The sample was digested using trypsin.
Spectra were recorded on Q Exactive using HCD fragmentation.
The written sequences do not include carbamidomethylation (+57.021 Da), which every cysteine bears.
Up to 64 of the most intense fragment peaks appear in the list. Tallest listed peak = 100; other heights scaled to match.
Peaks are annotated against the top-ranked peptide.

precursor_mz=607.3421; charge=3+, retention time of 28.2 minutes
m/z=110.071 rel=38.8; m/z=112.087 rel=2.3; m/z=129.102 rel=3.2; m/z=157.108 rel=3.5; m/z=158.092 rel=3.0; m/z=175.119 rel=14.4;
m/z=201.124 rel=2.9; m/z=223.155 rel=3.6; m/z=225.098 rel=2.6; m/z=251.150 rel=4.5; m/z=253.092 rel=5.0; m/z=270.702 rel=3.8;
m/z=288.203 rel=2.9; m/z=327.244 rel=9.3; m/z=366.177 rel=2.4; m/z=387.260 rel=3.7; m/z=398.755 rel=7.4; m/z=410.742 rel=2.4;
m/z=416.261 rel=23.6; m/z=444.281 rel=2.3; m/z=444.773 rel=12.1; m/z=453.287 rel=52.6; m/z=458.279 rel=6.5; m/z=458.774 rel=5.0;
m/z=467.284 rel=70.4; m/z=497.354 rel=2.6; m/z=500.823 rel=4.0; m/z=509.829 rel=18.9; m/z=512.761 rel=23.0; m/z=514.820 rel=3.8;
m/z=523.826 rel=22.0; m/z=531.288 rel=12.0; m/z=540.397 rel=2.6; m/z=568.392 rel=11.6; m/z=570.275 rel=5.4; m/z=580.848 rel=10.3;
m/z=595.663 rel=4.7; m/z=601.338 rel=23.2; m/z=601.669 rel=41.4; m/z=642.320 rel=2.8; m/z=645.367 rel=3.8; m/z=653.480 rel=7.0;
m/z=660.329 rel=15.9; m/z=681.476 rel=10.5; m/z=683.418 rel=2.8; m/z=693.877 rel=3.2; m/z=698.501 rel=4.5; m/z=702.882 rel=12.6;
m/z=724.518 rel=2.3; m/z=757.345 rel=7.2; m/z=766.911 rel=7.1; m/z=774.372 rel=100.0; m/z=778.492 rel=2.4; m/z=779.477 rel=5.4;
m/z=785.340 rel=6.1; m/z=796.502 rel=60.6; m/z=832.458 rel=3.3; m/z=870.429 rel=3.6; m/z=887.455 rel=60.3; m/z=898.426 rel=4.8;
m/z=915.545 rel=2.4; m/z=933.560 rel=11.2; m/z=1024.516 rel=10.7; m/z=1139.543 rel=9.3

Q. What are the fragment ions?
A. 175.119: y1 +R | 288.203: y2 +L | 416.261: y3 +Q | 531.288: y4 +D | 660.329: y5 +E | 774.372: y6 +N | 887.455: y7 +L | 1024.516: y8 +H | 512.761: y8^2 | 1139.543: y9 +D | 570.275: y9^2 | 832.458: y14^2 | 497.354: b4 | 568.392: b5 +A | 681.476: b6 +I | 796.502: b7 +D | 398.755: b7^2 | 933.560: b8 +H | 467.284: b8^2 | 523.826: b9^2 +L | 580.848: b10^2 +N | 645.367: b11^2 +E | 702.882: b12^2 +D | 766.911: b13^2 +Q | 157.108: y1-H2O | 158.092: y1-NH3 | 642.320: y5-H2O | 757.345: y6-NH3 | 870.429: y7-NH3 | 778.492: b7-H2O | 779.477: b7-NH3 | 915.545: b8-H2O | 458.279: b8-H2O^2 | 458.774: b8-NH3^2 | 514.820: b9-H2O^2 | 693.877: b12-H2O^2 | 540.397: a5 | 653.480: a6 | 601.338: precursor-H2O^3 | 601.669: precursor-NH3^3 | 223.155: int HL-CO | 225.098: int DH-CO | 251.150: int HL | 253.092: int DH | 366.177: int IDH | 110.071: imm(H) | 112.087: imm(R-NH3)

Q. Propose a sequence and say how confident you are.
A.
  RKVLAIDHLNEDQLR 99%

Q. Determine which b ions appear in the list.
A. b4, b5, b6, b7, b8, b9, b10, b11, b12 and b13.

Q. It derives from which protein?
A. Troponin T, cardiac muscle (TNNT2, P45379), residues 226 to 240.